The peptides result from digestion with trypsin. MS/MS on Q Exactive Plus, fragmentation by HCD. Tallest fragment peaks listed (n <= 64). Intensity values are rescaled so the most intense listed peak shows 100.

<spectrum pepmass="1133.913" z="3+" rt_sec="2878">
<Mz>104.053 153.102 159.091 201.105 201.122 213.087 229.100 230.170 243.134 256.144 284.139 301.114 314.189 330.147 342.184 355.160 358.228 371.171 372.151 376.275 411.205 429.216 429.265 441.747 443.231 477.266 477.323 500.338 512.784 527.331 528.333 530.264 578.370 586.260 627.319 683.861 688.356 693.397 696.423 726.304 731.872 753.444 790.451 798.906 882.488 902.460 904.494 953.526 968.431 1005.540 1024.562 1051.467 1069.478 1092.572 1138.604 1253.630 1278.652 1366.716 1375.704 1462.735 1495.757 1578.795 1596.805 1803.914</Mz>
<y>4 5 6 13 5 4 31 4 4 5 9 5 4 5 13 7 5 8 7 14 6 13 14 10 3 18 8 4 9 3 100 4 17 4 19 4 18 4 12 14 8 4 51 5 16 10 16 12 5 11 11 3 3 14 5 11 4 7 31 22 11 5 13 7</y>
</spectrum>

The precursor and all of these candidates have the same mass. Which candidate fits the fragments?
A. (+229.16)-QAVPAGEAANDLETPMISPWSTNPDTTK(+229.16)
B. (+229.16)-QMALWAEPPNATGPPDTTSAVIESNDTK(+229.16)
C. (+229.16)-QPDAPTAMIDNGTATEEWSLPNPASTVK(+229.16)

Candidate A: (+229.16)-QAVPAGEAANDLETPMISPWSTNPDTTK(+229.16).

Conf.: 0.99
Identified fragments: 104.053 imm. M | 159.091 imm. W | 201.105 int. PM-CO | 201.122 int. IS | 213.087 int. PD | 229.100 int. PM | 230.170 tag ion | 243.134 int. LE | 256.144 int. PW-CO | 284.139 int. PW | 301.114 int. AND | 330.147 int. TPM | 342.184 int. PMI | 355.160 int. PAGE | 358.228 b1 | 371.171 int. SPW | 372.151 int. AAND | 376.275 y1 | 429.216 int. PMIS | 429.265 b2 | 443.231 int. TPMI | 477.323 y2 | 500.338 a3 | 528.333 b3 | 578.370 y3 | 586.260 int. PWSTN | 688.356 y10 2+ | 693.397 y4 | 696.423 b5 | 731.872 y11 2+ | 753.444 b6 | 790.451 y5 | 882.488 b7 | 902.460 y14 2+ | 904.494 y6 | 953.526 b8 | 1005.540 y7 | 1024.562 b9 | 1092.572 y8 | 1138.604 b10 | 1253.630 b11 | 1278.652 y9 | 1366.716 b12 | 1375.704 y10 | 1462.735 y11 | 1495.757 b13 | 1578.795 b14-H2O | 1596.805 b14 | 1803.914 y14